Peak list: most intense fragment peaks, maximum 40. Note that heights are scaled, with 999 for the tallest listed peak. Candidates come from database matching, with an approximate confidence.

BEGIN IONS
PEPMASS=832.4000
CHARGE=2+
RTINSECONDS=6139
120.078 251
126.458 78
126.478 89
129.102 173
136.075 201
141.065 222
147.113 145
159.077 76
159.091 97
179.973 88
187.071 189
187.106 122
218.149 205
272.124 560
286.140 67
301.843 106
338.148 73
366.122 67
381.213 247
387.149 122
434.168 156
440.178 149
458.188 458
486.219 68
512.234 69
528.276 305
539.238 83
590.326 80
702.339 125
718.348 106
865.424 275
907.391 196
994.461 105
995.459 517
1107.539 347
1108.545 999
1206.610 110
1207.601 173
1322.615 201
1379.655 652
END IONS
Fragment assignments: y1 +K at 147.113 | y2 +A at 218.149 | y3 +Y at 381.213 | y4 +F at 528.276 | y5 +W(+3.99) at 718.348 | y6 +F at 865.424 | y7 +E at 994.461 | y8 +L at 1107.539 | y9 +V at 1206.610 | b2 +AD at 187.071 | b3 +V at 286.140 | b5 +GD at 458.188 | y1-H2O at 129.102 | b5-H2O at 440.178 | b6-H2O at 539.238 | a2 at 159.077 | int. DVG at 272.124 | int. DVGD at 387.149 | Y immonium at 136.075 | W immonium at 159.091
Match: ADVGDVLEFW(+3.99)FYAK
Confidence: 0.90
Modifications: oxidation to kynurenine on W10 | Elemental formula: C80H110N16O23 | Calculated monoisotopic mass: 1662.7930 Da | Precursor mass error: -4.5 ppm | Intensity explained: 48% | Source protein: Phytocyanin domain-containing protein (SMACR_01105, A0A8S8ZU43)

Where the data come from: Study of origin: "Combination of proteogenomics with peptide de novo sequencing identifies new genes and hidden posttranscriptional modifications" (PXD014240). Species: Sordaria macrospora. Sample details: strain: R19027 (wild type); genotype: wild type; genome: PRJNA391581; material: mycelium; time: 7 days; medium: BMM liquid medium; method: trypsin digestion, pH 8. Digestion was done with trypsin.